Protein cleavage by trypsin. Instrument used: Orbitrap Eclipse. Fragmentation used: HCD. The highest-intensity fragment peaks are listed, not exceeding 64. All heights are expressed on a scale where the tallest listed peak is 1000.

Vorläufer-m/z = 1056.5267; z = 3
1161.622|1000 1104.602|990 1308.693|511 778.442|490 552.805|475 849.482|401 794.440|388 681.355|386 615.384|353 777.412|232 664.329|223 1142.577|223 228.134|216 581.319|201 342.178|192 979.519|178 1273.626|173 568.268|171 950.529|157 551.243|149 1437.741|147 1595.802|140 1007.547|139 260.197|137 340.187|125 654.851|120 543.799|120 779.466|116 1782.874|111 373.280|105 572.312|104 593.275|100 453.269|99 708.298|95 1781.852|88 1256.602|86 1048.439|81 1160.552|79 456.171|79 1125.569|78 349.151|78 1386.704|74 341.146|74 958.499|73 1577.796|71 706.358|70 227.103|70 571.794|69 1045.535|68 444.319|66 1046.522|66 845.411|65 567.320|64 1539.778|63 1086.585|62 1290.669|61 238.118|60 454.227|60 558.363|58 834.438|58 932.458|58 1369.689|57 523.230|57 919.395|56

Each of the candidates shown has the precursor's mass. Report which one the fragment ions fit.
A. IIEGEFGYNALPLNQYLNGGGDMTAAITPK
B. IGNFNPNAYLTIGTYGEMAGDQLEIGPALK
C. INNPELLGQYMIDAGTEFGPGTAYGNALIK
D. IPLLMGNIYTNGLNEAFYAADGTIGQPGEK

C, sequence INNPELLGQYMIDAGTEFGPGTAYGNALIK. The counts of b and y ions that match are 1 for A, 1 for B, 27 for C and 0 for D.

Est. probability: 99%
Fragment ions: int(PE) = 227.103, b2 = 228.134, y2 = 260.197, int(PEL) = 340.187, int(NPE) = 341.146, b3 = 342.178, int(GQY) = 349.151, y3 = 373.280, y4 = 444.319, int(PELL) = 453.269, int(NPEL) = 454.227, y11-H2O²⁺ = 543.799, b5-NH3 = 551.243, y11²⁺ = 552.805, y5 = 558.363, b5 = 568.268, y12-H2O²⁺ = 572.312, y12²⁺ = 581.319, y6 = 615.384, y13²⁺ = 654.851, b6-NH3 = 664.329, b6 = 681.355, b7-NH3 = 777.412, y7 = 778.442, b7 = 794.440, b8-NH3 = 834.438, y8 = 849.482, y9 = 950.529, b9 = 979.519, y10 = 1007.547, y11-H2O = 1086.585, y11 = 1104.602, b10-NH3 = 1125.569, b10 = 1142.577, y12 = 1161.622, b11-NH3 = 1256.602, b11 = 1273.626, y13-H2O = 1290.669, y13 = 1308.693, b12-NH3 = 1369.689, b12 = 1386.704, y14 = 1437.741, y16-H2O = 1577.796, y16 = 1595.802, y18 = 1781.852